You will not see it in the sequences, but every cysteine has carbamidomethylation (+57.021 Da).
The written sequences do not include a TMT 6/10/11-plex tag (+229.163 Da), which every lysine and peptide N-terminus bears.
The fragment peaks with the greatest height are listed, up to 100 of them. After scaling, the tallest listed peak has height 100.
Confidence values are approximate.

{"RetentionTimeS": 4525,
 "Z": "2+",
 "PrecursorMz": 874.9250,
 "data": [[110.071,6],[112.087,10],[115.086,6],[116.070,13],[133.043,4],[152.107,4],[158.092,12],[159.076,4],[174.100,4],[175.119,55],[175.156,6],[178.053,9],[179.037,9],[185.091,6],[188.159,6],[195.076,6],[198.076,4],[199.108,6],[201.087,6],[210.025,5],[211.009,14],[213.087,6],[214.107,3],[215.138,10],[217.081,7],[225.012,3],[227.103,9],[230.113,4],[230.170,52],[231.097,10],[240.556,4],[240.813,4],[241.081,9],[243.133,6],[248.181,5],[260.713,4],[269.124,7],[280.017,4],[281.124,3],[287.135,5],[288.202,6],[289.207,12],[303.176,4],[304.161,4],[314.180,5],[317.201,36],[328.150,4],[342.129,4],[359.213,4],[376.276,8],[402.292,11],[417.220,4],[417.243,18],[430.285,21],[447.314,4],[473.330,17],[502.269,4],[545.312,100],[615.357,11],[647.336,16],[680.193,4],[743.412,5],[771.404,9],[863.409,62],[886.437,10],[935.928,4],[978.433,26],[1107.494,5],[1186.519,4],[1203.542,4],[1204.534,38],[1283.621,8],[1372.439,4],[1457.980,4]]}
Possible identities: {"SLDPEN[+0.9840]SETELER": 0.99}
PTMs: deamidation on N6
Precursor mass error: +2.3 ppm
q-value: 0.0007
Neutral mass: 1747.835 Da
Stretches of unproven order: S7-E8
Identified fragments:
545.312: b3
863.409: y7
175.119: y1
230.170: cleaved tag
1204.534: y10
317.201: b1
978.433: y8
430.285: b2
417.243: y3
647.336: y5
289.207: a1
158.092: y1-17
402.292: a2
886.437: b6
215.138: EL-28 internal
112.087: imm. R-17
231.097: ET internal
771.404: b5
227.103: PE internal
217.081: SE internal
185.091: DP-28 internal
199.108: PE-28 internal
213.087: DP internal
243.133: EL internal
287.135: y2-17
743.412: a5
1107.494: y9
304.161: y2
1203.542: b9
1186.519: b9-17
342.129: DPE internal

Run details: Organism: Homo sapiens. Conditions of this sample: strain: KKU-213; material: biliary tract cancer cells; extract: whole proteome. Protease: trypsin. Tandem mass spectra were obtained on Q Exactive.